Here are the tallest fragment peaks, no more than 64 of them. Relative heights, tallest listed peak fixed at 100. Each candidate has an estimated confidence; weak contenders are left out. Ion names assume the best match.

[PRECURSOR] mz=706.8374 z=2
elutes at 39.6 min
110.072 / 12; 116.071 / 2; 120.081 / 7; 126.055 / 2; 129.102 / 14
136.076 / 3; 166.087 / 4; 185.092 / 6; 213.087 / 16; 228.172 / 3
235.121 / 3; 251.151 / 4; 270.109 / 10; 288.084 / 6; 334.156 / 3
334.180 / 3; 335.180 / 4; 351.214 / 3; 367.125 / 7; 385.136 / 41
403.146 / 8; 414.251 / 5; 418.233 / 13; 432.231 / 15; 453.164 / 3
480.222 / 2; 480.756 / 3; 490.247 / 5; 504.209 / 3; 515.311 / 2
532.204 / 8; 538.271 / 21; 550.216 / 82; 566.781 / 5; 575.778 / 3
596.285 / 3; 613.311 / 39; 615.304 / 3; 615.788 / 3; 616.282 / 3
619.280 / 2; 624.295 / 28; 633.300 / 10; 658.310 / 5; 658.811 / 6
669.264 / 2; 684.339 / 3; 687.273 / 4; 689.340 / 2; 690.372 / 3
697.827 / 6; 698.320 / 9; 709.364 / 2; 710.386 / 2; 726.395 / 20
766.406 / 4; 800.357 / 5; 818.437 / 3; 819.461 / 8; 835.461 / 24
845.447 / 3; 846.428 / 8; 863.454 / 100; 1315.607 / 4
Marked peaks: 110.072 (H immonium), 120.081 (F immonium), 166.087 (y1), 185.092 (internal PD-CO), 213.087 (internal PD), 235.121 (internal HP), 251.151 (internal LH), 270.109 (internal PDG), 288.084 (internal DGD), 351.214 (b3), 385.136 (internal PDGD), 432.231 (b7++), 453.164 (y4), 480.756 (b8++), 532.204 (y5-H2O), 538.271 (b9++), 550.216 (y5), 566.781 (b10++), 596.285 (b5-NH3), 613.311 (b5), 615.788 (b11-NH3++), 624.295 (b11++), 658.310 (y11++), 658.811 (y11++ M+1), 669.264 (y6-H2O), 687.273 (y6), 697.827 (precursor-H2O++), 698.320 (precursor-NH3++), 709.364 (b6-NH3), 726.395 (b6), 766.406 (internal PRFDLH), 800.357 (y7), 835.461 (a7), 845.447 (b7-H2O), 846.428 (b7-NH3), 863.454 (b7), 1315.607 (y11)
Best candidate: PPRFDLHPDGDF
Chance of being right: 0.99
Modified residues: none
Molecular formula: C65H89N17O19
Calculated mass: 1411.6521 Da
Mass error: +5.8 ppm
Share of listed intensity explained: 81%
Cleavages seen: 9 of 11
Protein match: Myosin heavy chain, muscle-like (LOC103512418, A0A3Q0IZQ4)
Protein's organism: Diaphorina citri
Measured neutral mass: 1411.660 Da

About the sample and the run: The sample was taken from Diaphorina citri. Was there a digestion step? No, the peptides were measured without protease treatment. The experiment used Orbitrap Fusion Lumos as its mass spectrometer.